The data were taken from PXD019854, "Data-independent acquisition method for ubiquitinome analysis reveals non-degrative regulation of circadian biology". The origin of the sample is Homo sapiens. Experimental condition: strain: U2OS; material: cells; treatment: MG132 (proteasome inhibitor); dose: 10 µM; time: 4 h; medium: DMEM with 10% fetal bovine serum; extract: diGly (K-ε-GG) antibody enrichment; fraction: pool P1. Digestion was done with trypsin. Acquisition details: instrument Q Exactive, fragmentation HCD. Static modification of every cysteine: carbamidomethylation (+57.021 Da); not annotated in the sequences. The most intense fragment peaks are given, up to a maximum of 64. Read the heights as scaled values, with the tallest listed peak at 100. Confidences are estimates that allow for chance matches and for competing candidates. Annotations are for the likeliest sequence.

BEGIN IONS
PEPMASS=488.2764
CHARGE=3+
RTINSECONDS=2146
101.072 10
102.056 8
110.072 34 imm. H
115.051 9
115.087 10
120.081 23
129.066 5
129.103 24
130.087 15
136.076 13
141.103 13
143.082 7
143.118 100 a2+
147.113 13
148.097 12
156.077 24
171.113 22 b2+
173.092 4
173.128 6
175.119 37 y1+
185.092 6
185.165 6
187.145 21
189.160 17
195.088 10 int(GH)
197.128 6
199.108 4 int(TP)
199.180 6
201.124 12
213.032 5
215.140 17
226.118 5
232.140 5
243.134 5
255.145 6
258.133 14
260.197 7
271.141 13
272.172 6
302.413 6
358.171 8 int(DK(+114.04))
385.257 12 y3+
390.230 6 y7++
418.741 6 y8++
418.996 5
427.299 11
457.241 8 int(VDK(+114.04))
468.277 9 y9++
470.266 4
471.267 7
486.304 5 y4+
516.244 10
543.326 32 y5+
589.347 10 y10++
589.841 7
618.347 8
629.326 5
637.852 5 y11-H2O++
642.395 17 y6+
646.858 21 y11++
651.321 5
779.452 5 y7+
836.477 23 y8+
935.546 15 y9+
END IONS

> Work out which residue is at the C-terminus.
The residue is arginine (R).

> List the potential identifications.
- AVDK(+114.04)VGHVGTPLR	0.99